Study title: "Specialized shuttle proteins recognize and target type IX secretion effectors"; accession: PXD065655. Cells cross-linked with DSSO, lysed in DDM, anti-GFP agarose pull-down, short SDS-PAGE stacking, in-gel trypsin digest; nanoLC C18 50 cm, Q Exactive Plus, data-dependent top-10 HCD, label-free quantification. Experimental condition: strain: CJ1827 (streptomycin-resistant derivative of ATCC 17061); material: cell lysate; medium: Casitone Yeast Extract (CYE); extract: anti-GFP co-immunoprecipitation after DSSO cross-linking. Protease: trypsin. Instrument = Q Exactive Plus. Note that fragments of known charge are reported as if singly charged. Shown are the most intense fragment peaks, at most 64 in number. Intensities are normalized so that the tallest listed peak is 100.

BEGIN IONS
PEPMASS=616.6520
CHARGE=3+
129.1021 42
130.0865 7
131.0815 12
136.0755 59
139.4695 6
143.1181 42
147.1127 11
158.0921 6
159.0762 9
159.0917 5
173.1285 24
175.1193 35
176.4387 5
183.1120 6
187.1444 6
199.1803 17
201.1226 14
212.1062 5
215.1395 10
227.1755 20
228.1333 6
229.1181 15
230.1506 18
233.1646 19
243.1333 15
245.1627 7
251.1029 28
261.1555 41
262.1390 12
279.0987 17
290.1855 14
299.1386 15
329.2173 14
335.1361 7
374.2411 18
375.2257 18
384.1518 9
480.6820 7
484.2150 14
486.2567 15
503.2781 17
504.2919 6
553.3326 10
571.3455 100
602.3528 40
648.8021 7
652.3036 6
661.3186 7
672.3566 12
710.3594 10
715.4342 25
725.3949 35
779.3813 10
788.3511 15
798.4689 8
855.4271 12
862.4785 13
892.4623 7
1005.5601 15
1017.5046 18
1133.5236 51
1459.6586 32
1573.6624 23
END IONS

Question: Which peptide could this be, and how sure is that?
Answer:
* TKLEAEANEM[Oxidation]LVQLDK	very strong

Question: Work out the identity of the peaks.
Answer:
mz,ion
129.1021,y1-H2O
130.0865,y1-NH3
147.1127,y1
230.1506,b2
262.1390,y2
375.2257,y3
486.2567,y4-NH3
503.2781,y4
602.3528,y5
672.3566,b6
715.4342,y6
725.3949,b7-H2O
798.4689,y7-CH4SO
862.4785,y7
1133.5236,b10

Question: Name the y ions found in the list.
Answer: y1, y2, y3, y4, y5, y6 and y7.